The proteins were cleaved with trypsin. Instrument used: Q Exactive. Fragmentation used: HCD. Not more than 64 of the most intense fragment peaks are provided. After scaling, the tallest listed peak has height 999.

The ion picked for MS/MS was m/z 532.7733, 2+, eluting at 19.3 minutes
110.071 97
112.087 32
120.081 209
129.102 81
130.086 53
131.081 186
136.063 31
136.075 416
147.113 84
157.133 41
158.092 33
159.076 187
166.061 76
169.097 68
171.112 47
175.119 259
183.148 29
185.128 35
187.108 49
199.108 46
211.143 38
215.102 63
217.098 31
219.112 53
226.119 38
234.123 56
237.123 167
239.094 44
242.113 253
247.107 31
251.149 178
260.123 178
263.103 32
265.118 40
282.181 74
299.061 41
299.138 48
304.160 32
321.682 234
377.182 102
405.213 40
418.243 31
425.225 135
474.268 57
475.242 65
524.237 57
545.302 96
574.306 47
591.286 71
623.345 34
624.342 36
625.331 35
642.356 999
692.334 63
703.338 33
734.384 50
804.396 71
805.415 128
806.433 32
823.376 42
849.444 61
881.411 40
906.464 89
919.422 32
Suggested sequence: SATYPAGIER, near certain
Modifications: none
Molecular formula: C46H73N13O16
Error: +2.1 ppm
Neutral mass: 1063.532 Da
Explained peaks: immonium R-NH3 at 112.087, a_2 at 131.081, immonium Y at 136.075, y_1-NH3 at 158.092, b_2 at 159.076, internal PA at 169.097, internal GI at 171.112, y_1 at 175.119, internal PAG at 226.119, internal TY-CO at 237.123, b_3-H2O at 242.113, internal TY-H2O at 247.107, b_3 at 260.123, internal TY at 265.118, y_2 at 304.160, y_6++ at 321.682, y_4 at 474.268, y_5 at 545.302, y_6-H2O at 624.342, y_6-NH3 at 625.331, y_6 at 642.356, y_7 at 805.415, y_8 at 906.464